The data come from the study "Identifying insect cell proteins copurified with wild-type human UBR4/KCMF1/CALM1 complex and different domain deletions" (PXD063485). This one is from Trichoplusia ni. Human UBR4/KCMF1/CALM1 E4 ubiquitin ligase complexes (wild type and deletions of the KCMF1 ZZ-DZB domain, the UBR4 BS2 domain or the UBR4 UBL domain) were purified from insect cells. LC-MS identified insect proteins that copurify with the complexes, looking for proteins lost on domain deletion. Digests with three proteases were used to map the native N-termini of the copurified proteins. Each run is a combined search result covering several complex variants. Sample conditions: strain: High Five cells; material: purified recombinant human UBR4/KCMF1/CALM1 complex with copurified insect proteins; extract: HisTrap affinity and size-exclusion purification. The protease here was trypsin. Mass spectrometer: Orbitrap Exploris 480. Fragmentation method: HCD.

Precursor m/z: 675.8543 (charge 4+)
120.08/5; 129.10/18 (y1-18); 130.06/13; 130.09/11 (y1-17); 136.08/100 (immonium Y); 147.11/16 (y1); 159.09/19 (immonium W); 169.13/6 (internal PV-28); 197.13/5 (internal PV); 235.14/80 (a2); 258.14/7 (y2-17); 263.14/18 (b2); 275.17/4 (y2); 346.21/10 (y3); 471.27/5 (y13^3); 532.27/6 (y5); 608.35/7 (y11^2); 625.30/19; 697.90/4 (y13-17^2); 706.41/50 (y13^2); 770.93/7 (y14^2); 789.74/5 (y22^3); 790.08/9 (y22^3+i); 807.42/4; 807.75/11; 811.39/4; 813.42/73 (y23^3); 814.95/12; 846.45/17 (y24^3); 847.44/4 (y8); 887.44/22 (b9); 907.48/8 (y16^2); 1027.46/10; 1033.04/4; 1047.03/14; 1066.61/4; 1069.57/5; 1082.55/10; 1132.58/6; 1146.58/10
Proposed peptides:
1. YVAGRGPADWSEPVLVRMALGEAQK, probability 0.99
Mods: none; Explained intensity: 79%; Bond coverage: 12 of 24; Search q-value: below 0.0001; Protein match: Nuclear pore complex protein Nup98-Nup96 (LOC113508908, A0A7E5X573); Stretches of unproven order: G4-D9, W10-S11, P13-V14, L15-R17, M18-L20, G21-E22